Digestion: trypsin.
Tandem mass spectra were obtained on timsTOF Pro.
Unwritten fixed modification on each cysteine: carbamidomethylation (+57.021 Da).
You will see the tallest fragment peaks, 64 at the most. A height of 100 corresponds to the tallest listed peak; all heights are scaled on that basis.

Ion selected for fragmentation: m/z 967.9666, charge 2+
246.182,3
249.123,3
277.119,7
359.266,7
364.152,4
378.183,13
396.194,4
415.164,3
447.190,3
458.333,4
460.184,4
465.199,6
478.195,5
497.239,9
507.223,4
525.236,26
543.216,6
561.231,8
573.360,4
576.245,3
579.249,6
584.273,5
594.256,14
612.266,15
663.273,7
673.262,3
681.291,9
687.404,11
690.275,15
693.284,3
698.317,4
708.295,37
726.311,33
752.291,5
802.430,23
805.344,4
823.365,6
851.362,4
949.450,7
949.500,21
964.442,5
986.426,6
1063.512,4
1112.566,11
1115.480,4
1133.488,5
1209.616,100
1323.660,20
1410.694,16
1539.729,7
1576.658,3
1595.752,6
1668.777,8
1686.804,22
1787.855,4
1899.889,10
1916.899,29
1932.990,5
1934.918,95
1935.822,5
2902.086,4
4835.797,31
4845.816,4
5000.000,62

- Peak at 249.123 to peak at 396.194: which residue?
  A gap of 147.071 fits phenylalanine (F), residue mass 147.068.

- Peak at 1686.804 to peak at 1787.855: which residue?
  For a gap of 101.051, the match is threonine (T), with residue mass 101.048.

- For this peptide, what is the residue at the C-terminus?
  K, lysine.

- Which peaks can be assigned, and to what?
  - y_2 +VK, 246.182
- y_3 +I, 359.266
- y_4 +V, 458.333
- y_5 +D, 573.360
- y_6 +N, 687.404
- y_7 +D, 802.430
- y_8 +F, 949.500
- y_9 +Y, 1112.566
- y_10 +P, 1209.616
- y_11 +N, 1323.660
- y_13 +DT, 1539.729
- y_14 +F, 1686.804
- y_15 +T, 1787.855
- b_2 +FT, 249.123
- b_3 +F, 396.194
- b_5 +DT, 612.266
- b_6 +N, 726.311
- b_7 +P, 823.365
- b_8 +Y, 986.426
- b_9 +F, 1133.488
- b_13, 1576.658
- y_14-18, 1668.777
- b_3-18, 378.183
- b_5-18, 594.256
- b_6-18, 708.295
- b_7-18, 805.344
- b_9-18, 1115.480
- a_5, 584.273
- a_6, 698.317
- prec, 1934.918
- int(TFD), 364.152
- int(TFDT), 465.199
- int(FDTN), 478.195
- int(PYFDND), 752.291

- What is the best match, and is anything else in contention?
  1) FTFDTNPYFDNDVIVK (0.99)

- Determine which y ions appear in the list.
  y2, y3, y4, y5, y6, y7, y8, y9, y10, y11, y13, y14 and y15.